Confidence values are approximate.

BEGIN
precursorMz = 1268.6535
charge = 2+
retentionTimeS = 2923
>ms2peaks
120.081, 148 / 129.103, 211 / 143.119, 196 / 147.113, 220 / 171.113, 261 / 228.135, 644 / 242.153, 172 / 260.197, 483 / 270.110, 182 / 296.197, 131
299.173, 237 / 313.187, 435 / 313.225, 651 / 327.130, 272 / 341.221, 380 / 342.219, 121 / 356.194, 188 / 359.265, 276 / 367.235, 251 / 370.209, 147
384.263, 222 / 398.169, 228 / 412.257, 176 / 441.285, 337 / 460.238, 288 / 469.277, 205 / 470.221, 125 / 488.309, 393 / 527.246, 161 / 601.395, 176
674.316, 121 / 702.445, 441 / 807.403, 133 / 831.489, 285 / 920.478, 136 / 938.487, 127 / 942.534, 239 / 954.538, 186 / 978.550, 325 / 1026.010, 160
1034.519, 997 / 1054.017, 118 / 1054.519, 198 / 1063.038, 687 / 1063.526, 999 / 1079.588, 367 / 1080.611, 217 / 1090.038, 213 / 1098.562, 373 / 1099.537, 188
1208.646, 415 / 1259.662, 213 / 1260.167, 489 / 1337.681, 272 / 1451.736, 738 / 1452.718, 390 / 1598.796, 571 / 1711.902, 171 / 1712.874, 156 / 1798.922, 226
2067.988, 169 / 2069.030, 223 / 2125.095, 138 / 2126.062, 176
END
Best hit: VAGIAGPGDSLFNEETFETLEVLK
Confidence: very strong, 99%
Mods: none
Elemental formula: C114H178N26O39
Calculated monoisotopic mass: 2535.2745 Da
Precursor error: +7.1 ppm
Bonds covered: 20 of 23
Protein's organism: Methanococcus maripaludis
Peaks accounted for:
ion	m/z
imm F	120.08
y1-H2O	129.10
a2	143.12
y1	147.11
b2	171.11
b3	228.14
AGI internal	242.15
y2	260.20
PGD internal	270.11
GIAG internal	299.17
AGIA internal	313.19
a4	313.23
GPGD internal	327.13
b4	341.22
y3	359.27
a5	384.26
b5	412.26
a6	441.29
b6	469.28
y4	488.31
y5	601.40
y6	702.45
b10-H2O	807.40
y7	831.49
b11-H2O	920.48
b11	938.49
y8	978.55
y18-NH3++	1026.01
y18++	1034.52
y19-H2O++	1054.02
y19-NH3++	1054.52
y19++	1063.04
y9	1079.59
y20-NH3++	1090.04
y10	1208.65
p-H2O++	1259.66
p-H2O++ M+1	1260.17
y11	1337.68
y12	1451.74
y13	1598.80
y14	1711.90
y15	1798.92
y18	2067.99

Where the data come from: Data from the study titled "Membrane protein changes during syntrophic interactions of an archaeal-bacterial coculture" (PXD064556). Species listed for the study: Nitratidesulfovibrio vulgaris str. Hildenborough and Methanococcus maripaludis S2. Sample conditions: treatment: monoculture; material: whole cells; medium: CCMA medium, anaerobic, 37 °C; time: stationary phase. The digestion used trypsin. Fragmentation by HCD; spectra measured on Orbitrap Exploris 480.